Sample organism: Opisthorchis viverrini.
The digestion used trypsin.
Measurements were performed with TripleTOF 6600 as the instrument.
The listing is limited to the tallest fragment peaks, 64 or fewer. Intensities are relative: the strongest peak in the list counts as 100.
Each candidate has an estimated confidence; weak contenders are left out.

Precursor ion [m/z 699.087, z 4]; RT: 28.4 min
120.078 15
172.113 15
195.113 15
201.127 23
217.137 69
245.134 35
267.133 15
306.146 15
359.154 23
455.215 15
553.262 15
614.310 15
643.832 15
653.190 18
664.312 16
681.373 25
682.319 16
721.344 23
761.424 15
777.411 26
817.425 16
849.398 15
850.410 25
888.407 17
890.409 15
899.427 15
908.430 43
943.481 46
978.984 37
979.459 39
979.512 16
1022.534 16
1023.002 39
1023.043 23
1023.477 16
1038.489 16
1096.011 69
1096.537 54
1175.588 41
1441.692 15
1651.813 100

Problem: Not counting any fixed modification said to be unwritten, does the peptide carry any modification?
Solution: No modifications to list.

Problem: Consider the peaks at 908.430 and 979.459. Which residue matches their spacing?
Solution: Spacing 71.029 -> alanine (A), residue mass 71.037.

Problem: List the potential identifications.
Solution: {"MLSDGVFSAAYPLHEHTAAIENYTR": "99%"}

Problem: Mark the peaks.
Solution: imm. F = 120.078, internal-LS = 201.127, a2 = 217.137, b2 = 245.134, internal-FSA = 306.146, internal-SDGV = 359.154, y4 = 553.262, internal-PLHEH = 614.310, y11-H2O^2 = 643.832, y5-H2O = 664.312, y5 = 682.319, y12^2 = 721.344, y6-H2O = 777.411, y14-H2O^2 = 817.425, y7-NH3 = 849.398, y23^3 = 850.410, b9-H2O = 890.409, y15-NH3^2 = 899.427, b9 = 908.430, y16^2 = 943.481, y17^2 = 978.984, b10 = 979.459, y18^2 = 1022.534, y18^2+i = 1023.043, y9 = 1038.489, y19^2 = 1096.011, y10 = 1175.588, y12 = 1441.692, y14 = 1651.813

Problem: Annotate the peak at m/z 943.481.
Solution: Peak at m/z 943.481, assigned y16^2: the last 16 residues (AYPLHEHTAAIENYTR), charge 2+.

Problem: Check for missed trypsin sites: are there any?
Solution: No missed cleavages.

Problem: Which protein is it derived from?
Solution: Anoctamin (T265_13598, A0A074ZRE3), residues 393 to 417 (other genes whose proteins hold it: 1).